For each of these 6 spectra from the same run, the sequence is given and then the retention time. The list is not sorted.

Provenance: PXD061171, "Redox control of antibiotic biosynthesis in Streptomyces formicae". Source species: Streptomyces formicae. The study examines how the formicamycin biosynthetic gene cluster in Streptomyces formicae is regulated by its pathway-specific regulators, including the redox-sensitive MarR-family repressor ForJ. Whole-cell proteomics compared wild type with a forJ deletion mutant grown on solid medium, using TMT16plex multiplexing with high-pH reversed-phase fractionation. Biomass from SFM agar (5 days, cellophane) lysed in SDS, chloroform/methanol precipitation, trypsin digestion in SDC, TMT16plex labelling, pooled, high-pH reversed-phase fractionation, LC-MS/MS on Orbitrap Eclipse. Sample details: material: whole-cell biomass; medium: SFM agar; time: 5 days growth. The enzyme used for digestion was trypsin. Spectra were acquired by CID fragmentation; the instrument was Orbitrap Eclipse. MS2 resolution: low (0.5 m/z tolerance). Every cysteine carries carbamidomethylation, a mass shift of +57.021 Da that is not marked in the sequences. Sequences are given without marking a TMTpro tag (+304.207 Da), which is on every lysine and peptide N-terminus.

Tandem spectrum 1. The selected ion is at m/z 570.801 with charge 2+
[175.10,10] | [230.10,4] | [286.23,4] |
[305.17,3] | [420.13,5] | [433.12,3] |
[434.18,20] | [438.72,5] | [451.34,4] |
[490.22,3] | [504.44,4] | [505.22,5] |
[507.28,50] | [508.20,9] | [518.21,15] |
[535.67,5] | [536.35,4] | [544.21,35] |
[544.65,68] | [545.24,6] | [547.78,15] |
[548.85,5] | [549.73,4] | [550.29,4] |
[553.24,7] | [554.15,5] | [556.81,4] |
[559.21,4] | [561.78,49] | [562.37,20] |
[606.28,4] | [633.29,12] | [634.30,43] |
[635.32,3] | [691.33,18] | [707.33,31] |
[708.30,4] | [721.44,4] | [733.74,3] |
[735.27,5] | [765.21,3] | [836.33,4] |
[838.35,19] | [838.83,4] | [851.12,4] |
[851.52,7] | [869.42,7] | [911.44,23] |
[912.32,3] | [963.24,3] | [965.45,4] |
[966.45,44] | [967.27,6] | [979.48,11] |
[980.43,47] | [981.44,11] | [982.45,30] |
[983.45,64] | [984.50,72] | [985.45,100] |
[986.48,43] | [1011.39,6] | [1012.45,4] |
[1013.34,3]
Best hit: EAEGFQR
Match confidence: very strong, 98%
Close rivals: none found
Annotated peaks: 175.10 -> y1; 507.28 -> y4; 707.33 -> y6; 434.18 -> b1; 505.22 -> b2; 634.30 -> b3; 691.33 -> b4; 838.35 -> b5; 966.45 -> b6; 433.12 -> y3-NH3; 490.22 -> y4-NH3; 606.28 -> a3; 561.78 -> precursor-H2O++; 508.20 -> y4 iso1; 635.32 -> b3 iso1; 708.30 -> y6 iso1; 967.27 -> b6 iso1
Retention time: 40.0 min

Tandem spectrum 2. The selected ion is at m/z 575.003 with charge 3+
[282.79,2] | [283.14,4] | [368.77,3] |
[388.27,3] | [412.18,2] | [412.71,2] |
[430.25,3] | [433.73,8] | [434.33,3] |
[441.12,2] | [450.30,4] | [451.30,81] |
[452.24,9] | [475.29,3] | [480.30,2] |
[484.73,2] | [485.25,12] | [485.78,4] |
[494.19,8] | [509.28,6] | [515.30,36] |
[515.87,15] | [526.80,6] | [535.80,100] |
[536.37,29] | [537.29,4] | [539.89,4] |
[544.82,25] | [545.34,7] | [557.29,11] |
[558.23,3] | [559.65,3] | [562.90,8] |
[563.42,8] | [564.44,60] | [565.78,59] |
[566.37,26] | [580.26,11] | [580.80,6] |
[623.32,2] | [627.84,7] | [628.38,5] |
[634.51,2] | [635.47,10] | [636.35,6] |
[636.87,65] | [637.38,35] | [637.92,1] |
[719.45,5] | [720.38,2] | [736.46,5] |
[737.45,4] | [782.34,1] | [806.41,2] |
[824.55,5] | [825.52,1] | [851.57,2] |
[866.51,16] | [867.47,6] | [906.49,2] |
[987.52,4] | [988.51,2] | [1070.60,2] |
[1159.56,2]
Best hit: AVFDSYTAIK
Match confidence: very strong, 99%
Close rivals: none found
Annotated peaks: 451.30 -> y1; 564.44 -> y2; 635.47 -> y3; 736.46 -> y4; 368.77 -> y4++; 450.30 -> y5++; 475.29 -> b2; 824.55 -> b5; 987.52 -> b6; 544.82 -> b7++; 1159.56 -> b8; 580.26 -> b8++; 636.87 -> b9++; 434.33 -> y1-NH3; 806.41 -> b5-H2O; 535.80 -> b7-H2O++; 452.24 -> y1 iso1; 825.52 -> b5 iso1; 988.51 -> b6 iso1
Retention time: 77.7 min

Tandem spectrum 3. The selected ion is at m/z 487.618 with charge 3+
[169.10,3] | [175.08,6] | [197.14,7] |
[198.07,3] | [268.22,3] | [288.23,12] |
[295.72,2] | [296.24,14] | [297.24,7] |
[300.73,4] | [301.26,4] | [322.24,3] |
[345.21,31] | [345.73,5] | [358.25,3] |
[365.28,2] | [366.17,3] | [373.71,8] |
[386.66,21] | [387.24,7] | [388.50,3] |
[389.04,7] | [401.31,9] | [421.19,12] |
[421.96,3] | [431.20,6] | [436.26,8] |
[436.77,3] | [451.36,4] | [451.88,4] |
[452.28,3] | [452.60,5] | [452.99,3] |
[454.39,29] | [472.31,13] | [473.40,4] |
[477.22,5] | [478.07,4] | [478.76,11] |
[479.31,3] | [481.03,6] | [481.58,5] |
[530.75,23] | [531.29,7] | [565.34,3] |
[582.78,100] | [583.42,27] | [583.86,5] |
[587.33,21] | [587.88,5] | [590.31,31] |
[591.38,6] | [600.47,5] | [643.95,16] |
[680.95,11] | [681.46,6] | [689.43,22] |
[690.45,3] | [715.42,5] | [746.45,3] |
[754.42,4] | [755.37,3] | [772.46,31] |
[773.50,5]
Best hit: GDLVGDQALLR
Match confidence: very strong, 99%
Close rivals: none found
Annotated peaks: 175.08 -> y1; 288.23 -> y2; 401.31 -> y3; 472.31 -> y4; 600.47 -> y5; 300.73 -> y5++; 715.42 -> y6; 358.25 -> y6++; 772.46 -> y7; 386.66 -> y7++; 436.26 -> y8++; 477.22 -> b2; 590.31 -> b3; 689.43 -> b4; 345.21 -> b4++; 746.45 -> b5; 530.75 -> b8++; 587.33 -> b9++; 643.95 -> b10++; 454.39 -> y4-H2O; 473.40 -> y4 iso1; 591.38 -> b3 iso1; 690.45 -> b4 iso1; 773.50 -> y7 iso1
Retention time: 70.4 min

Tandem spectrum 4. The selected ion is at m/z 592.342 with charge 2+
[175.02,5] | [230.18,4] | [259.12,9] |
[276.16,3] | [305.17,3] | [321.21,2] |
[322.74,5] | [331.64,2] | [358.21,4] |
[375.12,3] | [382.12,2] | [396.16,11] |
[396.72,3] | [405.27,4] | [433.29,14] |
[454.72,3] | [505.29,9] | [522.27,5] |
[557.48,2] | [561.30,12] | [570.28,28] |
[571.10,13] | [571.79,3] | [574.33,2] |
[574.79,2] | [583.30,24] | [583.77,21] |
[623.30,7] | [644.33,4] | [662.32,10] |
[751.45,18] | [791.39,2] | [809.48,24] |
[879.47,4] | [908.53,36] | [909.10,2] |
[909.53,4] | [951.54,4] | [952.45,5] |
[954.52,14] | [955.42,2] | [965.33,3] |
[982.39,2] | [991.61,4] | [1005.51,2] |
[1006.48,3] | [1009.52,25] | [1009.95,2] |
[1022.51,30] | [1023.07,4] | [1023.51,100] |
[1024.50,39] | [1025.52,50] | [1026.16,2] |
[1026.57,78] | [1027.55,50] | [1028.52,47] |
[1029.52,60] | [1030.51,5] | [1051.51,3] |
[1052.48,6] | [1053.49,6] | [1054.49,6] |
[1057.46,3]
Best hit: QQTFVTR
Match confidence: very strong, 99%
Close rivals: none found
Annotated peaks: 175.02 -> y1; 276.16 -> y2; 375.12 -> y3; 522.27 -> y4; 623.30 -> y5; 751.45 -> y6; 433.29 -> b1; 561.30 -> b2; 662.32 -> b3; 809.48 -> b4; 908.53 -> b5; 1009.52 -> b6; 259.12 -> y2-NH3; 358.21 -> y3-NH3; 505.29 -> y4-NH3; 644.33 -> b3-H2O; 791.39 -> b4-H2O; 991.61 -> b6-H2O; 405.27 -> a1; 583.30 -> precursor-H2O++
Retention time: 45.8 min

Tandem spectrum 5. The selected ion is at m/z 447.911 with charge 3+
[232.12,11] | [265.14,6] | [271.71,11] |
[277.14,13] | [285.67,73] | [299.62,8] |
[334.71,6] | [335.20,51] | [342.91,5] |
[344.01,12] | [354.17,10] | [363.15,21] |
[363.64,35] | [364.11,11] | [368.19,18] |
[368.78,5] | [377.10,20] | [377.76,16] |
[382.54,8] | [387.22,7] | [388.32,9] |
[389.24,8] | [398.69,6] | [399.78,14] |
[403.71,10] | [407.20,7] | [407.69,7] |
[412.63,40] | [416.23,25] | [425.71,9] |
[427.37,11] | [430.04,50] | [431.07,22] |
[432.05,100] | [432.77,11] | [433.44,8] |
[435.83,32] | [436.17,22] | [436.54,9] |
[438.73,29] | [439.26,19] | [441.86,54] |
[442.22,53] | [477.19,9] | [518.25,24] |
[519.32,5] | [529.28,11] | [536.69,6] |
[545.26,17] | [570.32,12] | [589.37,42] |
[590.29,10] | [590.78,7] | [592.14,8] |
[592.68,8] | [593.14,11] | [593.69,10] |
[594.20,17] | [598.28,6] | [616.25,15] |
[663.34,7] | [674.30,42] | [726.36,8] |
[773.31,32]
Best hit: HSSHAELTR
Match confidence: very strong, 99%
Close rivals: none found
Annotated peaks: 518.25 -> y4; 589.37 -> y5; 726.36 -> y6; 363.64 -> y6++; 407.20 -> y7++; 442.22 -> b1; 529.28 -> b2; 265.14 -> b2++; 616.25 -> b3; 377.10 -> b4++; 412.63 -> b5++; 477.19 -> b6++; 598.28 -> b3-H2O; 368.19 -> b4-H2O++; 403.71 -> b5-H2O++; 519.32 -> y4 iso1; 590.29 -> y5 iso1
Retention time: 24.6 min

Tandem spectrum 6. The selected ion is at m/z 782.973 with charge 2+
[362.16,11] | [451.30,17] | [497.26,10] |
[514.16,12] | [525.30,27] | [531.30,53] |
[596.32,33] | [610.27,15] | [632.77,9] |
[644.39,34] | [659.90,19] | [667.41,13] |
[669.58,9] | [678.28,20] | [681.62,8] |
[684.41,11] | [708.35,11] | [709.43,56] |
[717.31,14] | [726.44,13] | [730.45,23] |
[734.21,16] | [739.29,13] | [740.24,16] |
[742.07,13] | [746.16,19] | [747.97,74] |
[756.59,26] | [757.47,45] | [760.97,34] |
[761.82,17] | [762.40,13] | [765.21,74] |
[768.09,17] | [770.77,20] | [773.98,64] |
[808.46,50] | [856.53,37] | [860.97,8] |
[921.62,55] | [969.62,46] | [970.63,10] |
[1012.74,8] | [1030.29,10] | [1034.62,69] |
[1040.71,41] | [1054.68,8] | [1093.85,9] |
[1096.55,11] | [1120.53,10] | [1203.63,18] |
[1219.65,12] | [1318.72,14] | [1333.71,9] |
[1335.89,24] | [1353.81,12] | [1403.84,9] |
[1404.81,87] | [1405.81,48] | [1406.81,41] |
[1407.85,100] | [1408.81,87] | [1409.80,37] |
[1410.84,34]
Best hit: GYALVILPATSR
Match confidence: very strong, 99%
Close rivals: none found
Annotated peaks: 531.30 -> y5; 644.39 -> y6; 757.47 -> y7; 856.53 -> y8; 969.62 -> y9; 1040.71 -> y10; 1203.63 -> y11; 362.16 -> b1; 525.30 -> b2; 596.32 -> b3; 709.43 -> b4; 808.46 -> b5; 921.62 -> b6; 1034.62 -> b7; 497.26 -> a2; 681.62 -> a4; 773.98 -> precursor-H2O++; 970.63 -> y9 iso1
Retention time: 84.0 min